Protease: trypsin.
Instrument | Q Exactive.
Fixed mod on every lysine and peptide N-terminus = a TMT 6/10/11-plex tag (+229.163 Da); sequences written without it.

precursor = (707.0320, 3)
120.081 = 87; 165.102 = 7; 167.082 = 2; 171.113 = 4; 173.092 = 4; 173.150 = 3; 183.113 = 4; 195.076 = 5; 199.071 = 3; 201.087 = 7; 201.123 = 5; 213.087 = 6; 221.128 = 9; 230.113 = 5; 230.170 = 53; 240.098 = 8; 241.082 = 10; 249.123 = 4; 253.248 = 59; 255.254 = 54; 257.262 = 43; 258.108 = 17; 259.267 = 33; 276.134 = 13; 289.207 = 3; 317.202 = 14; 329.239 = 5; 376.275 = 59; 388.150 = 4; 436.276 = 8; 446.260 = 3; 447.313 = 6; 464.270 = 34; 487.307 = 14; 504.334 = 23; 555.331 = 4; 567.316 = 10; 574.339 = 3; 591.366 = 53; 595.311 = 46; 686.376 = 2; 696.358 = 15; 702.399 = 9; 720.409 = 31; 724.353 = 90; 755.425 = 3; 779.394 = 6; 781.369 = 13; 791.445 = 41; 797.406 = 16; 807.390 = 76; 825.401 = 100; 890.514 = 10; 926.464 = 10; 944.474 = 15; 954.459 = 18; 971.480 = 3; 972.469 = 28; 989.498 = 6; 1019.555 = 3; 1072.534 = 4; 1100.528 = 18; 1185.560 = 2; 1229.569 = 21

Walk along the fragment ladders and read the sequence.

The neutral mass calculated from the precursor m/z 707.0320 and charge 3+ is 2118.074 Da.

Starting from water plus a proton (19.018), the y series reads from the C-terminus:
y1 376.275: +357.257 = K(+229.16)
y2 504.334: +128.059 = Q
y3 591.366: +87.032 = S
y4 720.409: +129.043 = E
y5 791.445: +71.036 = A
y6 890.514: +99.069 = V
y7 1019.555: +129.041 = E
Mass difference, last y ion to MH+: 1099.53 = an unread stretch

From a start of one proton (1.007), the b ions read from the N-terminal end:
b1 317.202: +316.195 = S with the terminal +229.16
b2 464.270: +147.068 = F
b3 595.311: +131.041 = M
b4 724.353: +129.042 = E
b5 825.401: +101.048 = T
b6 972.469: +147.068 = F
b7 1100.528: +128.059 = Q
b8 1229.569: +129.041 = E

Matched to SFMETFQEVAESQK, 2118.071 Da calc.

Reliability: 99%
Peaks accounted for: y1 (376.275), y2 (504.334), y3 (591.366), y4 (720.409), y5 (791.445), y6 (890.514), y7 (1019.555), b1 (317.202), b2 (464.270), b3 (595.311), b4 (724.353), b5 (825.401), b6 (972.469), b7 (1100.528), b8 (1229.569), y2-NH3 (487.307), y3-NH3 (574.339), y4-H2O (702.399), b2-H2O (446.260), b5-H2O (807.390), b6-H2O (954.459), a1 (289.207), a2 (436.276), a3 (567.316), a4 (696.358), a5 (797.406), a6 (944.474), a7 (1072.534), int(VA) (171.113), int(AE-CO) (173.092), int(AE) (201.087), int(TF-CO) (221.128), int(QE-CO) (230.113), int(QE-H2O) (240.098), int(TF) (249.123), int(QE) (258.108), int(FQ) (276.134), F immonium (120.081), intact tag (230.170)